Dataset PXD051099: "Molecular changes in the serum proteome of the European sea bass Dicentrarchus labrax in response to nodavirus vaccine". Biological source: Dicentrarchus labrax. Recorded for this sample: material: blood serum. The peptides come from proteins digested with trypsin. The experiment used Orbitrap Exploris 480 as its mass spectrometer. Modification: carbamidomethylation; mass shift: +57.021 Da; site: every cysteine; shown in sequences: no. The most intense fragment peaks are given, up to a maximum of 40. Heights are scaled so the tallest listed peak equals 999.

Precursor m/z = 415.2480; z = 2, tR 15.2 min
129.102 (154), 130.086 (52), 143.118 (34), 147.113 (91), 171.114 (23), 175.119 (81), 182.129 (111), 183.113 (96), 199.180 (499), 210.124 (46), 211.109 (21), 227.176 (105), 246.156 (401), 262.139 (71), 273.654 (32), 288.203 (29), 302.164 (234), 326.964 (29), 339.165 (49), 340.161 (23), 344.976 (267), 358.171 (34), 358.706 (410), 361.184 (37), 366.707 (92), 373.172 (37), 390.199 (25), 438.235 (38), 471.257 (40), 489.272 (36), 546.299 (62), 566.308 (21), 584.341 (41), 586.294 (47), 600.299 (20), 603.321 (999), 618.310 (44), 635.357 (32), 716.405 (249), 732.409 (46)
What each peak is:
175.119	y(1) +R
246.156	y(2) +A
361.184	y(3) +D
546.299	y(5) +GK
273.654	y(5)^2
603.321	y(6) +G
302.164	y(6)^2
716.405	y(7) +L
358.706	y(7)^2
227.176	b(2) +IL
584.341	b(6)
586.294	y(6)-NH3
199.180	a(2)
143.118	int. LG-CO
171.114	int. LG
358.171	int. GGKD
Rank 1: ILGGKDAR
Match confidence: very high
Mods: none; Precursor error: -0.4 ppm; Share of listed intensity explained: 69%; Cleavages seen: 6 of 7; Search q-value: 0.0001; Precursor neutral mass: 828.481 Da; Order taken from the database: G4-K5